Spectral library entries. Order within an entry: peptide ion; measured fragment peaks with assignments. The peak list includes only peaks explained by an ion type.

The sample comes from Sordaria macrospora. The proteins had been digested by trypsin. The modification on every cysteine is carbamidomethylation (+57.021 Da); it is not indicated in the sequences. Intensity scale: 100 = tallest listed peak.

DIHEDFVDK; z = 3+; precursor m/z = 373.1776
84.045	5	immonium E-H2O
84.081	28	immonium K-NH3
86.097	100	immonium L/I
88.040	21	a1
102.056	5	immonium E
110.072	21	immonium H
120.081	74	immonium F
129.103	45	y1-H2O
130.087	25	y1-NH3
147.113	43	y1
201.124	25	a2
217.082	10	int ED-CO
245.078	10	int ED
245.116	7	y2-NH3
251.152	6	int IH
262.141	57	y2
267.109	4	int HE
348.169	3	b3-H2O
361.209	27	y3
364.126	6	int HED-H2O
366.178	8	b3
382.137	17	int HED
445.207	8	y7^2+
495.218	10	b4
508.282	3	y4
592.238	3	b5-H2O
610.252	25	b5
757.311	6	b6
P(correct): 0.99

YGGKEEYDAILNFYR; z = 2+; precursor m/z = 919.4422
136.075	20	immonium Y
175.119	20	y1
186.123	65	int GK
221.091	12	b2
231.098	4	int EE-CO
243.145	20	int GGK
259.093	4	int EE
278.112	9	b3
321.155	5	y2-NH3
338.182	14	y2
372.186	9	int GGKE
388.197	3	b4-H2O
406.208	34	b4
468.229	3	y3-NH3
485.249	20	y3
507.259	4	a5
517.239	43	b5-H2O
535.251	59	b5
582.266	4	y4-NH3
599.292	46	y4
636.296	5	a6
646.281	6	b6-H2O
664.292	53	b6
712.376	70	y5
825.460	39	y6
827.358	24	b7
896.497	91	y7
925.365	4	b8-NH3
942.379	16	b8
994.487	4	y8-NH3
1011.524	89	y8
1013.420	3	b9
1109.486	3	b10-NH3
1174.590	94	y9
1239.590	5	b11
1286.608	13	y10-NH3
1303.629	95	y10
1414.656	11	y11-H2O
1432.674	99	y11
1433.677	100	y11 M+1
P(correct): 0.99

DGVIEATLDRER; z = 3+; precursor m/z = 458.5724
112.087	2	immonium R-NH3
145.061	4	a2
173.056	10	b2
173.093	2	int AT
175.119	10	y1
215.139	9	int TL
230.635	10	y3^2+
243.134	7	int IE
272.124	11	b3
286.151	1	y2-H2O
304.162	2	y2
314.171	1	int IEA
344.691	1	y5^2+
421.726	1	y7-H2O^2+
443.234	1	y3-NH3
460.264	9	y3
486.250	10	y8-H2O^2+
486.743	1	y8-NH3^2+
495.254	47	y8^2+
551.796	100	y9^2+
558.265	6	y4-NH3
601.329	6	y10^2+
629.843	3	y11^2+
671.346	3	y5-NH3
772.395	3	y6-NH3
789.428	5	y6
843.433	8	y7-NH3
860.457	41	y7
972.480	5	y8-NH3
1084.575	3	y9-H2O
P(correct): 0.99